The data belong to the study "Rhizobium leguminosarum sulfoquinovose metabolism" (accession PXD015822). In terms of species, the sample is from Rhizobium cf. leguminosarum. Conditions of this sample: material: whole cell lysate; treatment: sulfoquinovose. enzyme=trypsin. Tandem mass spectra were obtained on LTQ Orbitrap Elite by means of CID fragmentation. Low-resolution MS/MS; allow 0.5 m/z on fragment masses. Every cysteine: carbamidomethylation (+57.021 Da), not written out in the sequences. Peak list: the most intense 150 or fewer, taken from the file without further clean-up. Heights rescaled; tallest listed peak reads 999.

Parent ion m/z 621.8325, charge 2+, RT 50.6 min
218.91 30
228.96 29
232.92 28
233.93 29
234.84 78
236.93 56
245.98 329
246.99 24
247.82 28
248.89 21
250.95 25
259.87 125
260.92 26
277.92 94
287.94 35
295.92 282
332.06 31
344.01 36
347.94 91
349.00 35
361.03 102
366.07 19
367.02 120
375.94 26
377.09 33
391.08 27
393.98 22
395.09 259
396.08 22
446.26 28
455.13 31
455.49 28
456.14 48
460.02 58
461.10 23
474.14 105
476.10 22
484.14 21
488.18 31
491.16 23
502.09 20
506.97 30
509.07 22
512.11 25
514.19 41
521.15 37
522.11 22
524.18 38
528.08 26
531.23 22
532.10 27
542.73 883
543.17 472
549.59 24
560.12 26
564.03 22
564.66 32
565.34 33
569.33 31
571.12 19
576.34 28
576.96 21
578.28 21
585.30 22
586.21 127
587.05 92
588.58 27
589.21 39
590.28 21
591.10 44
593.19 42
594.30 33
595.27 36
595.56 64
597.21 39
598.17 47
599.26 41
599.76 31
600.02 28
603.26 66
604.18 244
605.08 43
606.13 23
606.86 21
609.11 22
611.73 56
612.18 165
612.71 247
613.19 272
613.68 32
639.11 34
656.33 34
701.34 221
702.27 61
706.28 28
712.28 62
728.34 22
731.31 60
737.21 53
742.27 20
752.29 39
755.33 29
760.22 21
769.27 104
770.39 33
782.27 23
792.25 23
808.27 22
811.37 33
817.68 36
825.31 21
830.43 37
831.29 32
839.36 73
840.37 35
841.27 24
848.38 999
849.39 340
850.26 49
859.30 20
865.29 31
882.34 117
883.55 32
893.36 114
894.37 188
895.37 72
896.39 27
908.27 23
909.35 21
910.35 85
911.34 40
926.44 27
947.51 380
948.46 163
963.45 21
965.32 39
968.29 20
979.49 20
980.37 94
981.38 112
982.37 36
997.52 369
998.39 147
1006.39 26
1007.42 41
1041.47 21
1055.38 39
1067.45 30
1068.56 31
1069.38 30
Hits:
1) ASHVFNLLDAR [99%]
PTMs: none | Formula: C55H87N17O16 | Theoretical neutral mass: 1241.6517 Da | Error: -1.0 ppm | Backbone bonds with an ion: 8 of 10 | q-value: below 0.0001 | Neutral mass: 1241.650 Da | Residues the ladder does not order: N6-L7, A10-R11
Assigned peaks: 245.98 -> y2, 277.92 -> b3-H2O, 295.92 -> b3, 361.03 -> y3, 367.02 -> a4, 377.09 -> b4-H2O, 395.09 -> b4, 396.08 -> b4 isotope, 474.14 -> y4, 524.18 -> b5-H2O, 542.73 -> y9++, 586.21 -> y10++, 612.71 -> prec-H2O++, 701.34 -> y6, 702.27 -> y6 isotope, 769.27 -> b7, 770.39 -> b7 isotope, 848.38 -> y7, 849.39 -> y7 isotope, 882.34 -> b8, 947.51 -> y8, 948.46 -> y8 isotope, 979.49 -> b9-H2O, 980.37 -> b9-NH3, 997.52 -> b9, 998.39 -> b9 isotope